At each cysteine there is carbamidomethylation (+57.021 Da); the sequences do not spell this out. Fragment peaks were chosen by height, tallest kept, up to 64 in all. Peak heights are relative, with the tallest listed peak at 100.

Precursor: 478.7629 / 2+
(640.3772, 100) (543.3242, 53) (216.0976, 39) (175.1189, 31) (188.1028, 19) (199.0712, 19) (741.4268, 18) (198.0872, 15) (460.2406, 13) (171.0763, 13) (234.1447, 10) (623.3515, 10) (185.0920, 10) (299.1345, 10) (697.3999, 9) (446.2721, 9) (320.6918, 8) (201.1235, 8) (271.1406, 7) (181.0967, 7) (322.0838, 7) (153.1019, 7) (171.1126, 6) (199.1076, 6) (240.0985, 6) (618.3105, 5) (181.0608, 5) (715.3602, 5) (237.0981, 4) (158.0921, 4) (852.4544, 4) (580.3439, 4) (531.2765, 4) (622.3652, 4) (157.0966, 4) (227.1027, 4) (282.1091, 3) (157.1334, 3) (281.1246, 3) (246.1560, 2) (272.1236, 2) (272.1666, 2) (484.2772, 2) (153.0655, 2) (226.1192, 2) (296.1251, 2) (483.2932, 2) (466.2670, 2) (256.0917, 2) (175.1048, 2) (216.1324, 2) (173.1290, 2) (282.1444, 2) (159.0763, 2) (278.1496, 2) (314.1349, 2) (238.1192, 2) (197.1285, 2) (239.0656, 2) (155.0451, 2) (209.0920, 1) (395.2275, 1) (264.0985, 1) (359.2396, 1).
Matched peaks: 175.1189 -> y1 | 246.1560 -> y2 | 359.2396 -> y3 | 446.2721 -> y4 | 543.3242 -> y5 | 272.1666 -> y5²⁺ | 640.3772 -> y6 | 320.6918 -> y6²⁺ | 741.4268 -> y7 | 216.0976 -> b2 | 158.0921 -> y1-NH3 | 622.3652 -> y6-H2O | 623.3515 -> y6-NH3 | 198.0872 -> b2-H2O | 199.0712 -> b2-NH3 | 299.1345 -> b3-H2O | 188.1028 -> a2 | 157.0966 -> internal PS-CO | 171.1126 -> internal TP-CO | 173.1290 -> internal SL-CO | 181.0967 -> internal TP-H2O | 185.0920 -> internal PS | 199.1076 -> internal TP | 201.1235 -> internal SL | 282.1444 -> internal PPS | 395.2275 -> internal PPSL | 466.2670 -> internal PPSLA
Putative peptide: NTTPPSLAR
P(correct): 99%
Alternatives: none in contention
Mods: none | Mass error: +2.7 ppm | Backbone bonds with an ion: 7 of 8 | Measured neutral mass: 955.511 Da | Stretches of unproven order: N1-T2

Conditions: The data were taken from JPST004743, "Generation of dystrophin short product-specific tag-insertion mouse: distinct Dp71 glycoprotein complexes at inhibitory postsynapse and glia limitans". Sample source (organism): Mus musculus. For digestion, trypsin was used. Acquisition details: instrument Q Exactive, fragmentation HCD.